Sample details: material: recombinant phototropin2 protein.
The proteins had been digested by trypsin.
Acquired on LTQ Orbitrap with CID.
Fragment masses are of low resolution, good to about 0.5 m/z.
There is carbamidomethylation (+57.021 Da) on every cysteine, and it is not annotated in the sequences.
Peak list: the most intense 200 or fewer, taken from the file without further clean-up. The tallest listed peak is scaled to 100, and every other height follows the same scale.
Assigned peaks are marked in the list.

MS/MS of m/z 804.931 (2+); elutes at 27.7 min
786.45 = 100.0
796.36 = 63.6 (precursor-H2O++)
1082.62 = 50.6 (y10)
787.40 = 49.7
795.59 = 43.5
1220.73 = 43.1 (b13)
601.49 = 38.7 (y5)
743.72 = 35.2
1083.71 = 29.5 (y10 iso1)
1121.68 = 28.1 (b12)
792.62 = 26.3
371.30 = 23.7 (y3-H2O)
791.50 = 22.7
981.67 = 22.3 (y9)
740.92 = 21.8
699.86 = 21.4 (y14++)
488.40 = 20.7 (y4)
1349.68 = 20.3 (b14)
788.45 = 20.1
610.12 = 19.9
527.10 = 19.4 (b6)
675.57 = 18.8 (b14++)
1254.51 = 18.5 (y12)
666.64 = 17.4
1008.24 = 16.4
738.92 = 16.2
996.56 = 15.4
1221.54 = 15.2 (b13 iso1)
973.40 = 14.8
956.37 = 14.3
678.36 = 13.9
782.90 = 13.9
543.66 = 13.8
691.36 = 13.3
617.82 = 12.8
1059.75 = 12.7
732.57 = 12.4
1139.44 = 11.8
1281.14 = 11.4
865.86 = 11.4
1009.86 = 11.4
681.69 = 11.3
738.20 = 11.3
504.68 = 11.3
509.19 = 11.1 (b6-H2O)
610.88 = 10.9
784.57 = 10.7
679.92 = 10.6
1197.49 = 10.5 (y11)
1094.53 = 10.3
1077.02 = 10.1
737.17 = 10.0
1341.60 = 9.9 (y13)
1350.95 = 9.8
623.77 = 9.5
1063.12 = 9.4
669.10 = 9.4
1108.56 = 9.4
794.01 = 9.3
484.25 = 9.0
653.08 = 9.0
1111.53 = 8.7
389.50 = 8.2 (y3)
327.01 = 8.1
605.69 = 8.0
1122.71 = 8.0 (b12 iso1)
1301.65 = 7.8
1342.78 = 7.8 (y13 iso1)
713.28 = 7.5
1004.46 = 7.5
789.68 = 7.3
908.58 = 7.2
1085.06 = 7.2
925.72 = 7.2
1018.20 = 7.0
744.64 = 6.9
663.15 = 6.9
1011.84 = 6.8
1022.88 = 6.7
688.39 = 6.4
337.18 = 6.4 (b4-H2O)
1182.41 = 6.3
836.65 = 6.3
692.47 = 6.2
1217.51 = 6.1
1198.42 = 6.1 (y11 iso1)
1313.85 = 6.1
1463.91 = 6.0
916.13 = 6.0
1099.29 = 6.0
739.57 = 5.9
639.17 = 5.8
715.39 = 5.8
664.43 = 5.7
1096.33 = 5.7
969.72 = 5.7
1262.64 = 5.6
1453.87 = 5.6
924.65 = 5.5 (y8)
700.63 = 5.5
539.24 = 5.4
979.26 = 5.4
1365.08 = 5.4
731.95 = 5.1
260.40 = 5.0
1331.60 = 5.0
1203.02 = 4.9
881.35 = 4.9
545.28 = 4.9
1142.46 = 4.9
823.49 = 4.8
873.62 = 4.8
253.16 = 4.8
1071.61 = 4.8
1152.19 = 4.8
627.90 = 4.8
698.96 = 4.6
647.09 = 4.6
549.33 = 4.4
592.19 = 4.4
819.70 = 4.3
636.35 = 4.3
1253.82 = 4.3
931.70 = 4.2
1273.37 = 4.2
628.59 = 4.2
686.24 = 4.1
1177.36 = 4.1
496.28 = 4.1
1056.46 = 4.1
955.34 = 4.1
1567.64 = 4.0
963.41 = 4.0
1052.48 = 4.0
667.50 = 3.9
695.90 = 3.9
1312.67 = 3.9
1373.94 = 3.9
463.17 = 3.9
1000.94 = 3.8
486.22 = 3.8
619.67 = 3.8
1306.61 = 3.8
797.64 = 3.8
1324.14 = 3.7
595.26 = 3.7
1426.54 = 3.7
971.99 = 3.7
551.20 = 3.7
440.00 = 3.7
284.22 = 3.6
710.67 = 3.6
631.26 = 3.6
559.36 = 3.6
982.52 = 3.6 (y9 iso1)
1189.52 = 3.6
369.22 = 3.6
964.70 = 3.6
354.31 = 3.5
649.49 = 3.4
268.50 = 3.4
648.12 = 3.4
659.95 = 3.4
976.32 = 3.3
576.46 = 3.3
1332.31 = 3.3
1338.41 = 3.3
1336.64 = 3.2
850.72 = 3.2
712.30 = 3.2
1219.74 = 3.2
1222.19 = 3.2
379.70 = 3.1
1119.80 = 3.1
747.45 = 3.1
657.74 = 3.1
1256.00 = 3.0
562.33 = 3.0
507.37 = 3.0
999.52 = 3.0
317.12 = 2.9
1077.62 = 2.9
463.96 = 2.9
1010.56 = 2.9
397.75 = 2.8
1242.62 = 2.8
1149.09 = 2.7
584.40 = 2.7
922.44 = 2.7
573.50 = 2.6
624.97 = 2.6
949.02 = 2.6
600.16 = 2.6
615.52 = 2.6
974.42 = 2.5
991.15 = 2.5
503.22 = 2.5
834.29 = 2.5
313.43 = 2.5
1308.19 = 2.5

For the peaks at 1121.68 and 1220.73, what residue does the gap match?
Spacing 99.05 -> valine (V), residue mass 99.07.

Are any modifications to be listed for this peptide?
None.

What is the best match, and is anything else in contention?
{"PLGSGDTGSVHLVELK": "99%"}

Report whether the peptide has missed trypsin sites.
The peptide contains none.

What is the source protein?
Phototropin-2 (PHOT2, P93025), residues 582 to 597 (shared; other genes: 1).

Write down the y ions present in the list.
y3, y4, y5, y8, y9, y10, y11, y12, y13 and y14.

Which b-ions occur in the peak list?
b6, b12, b13 and b14.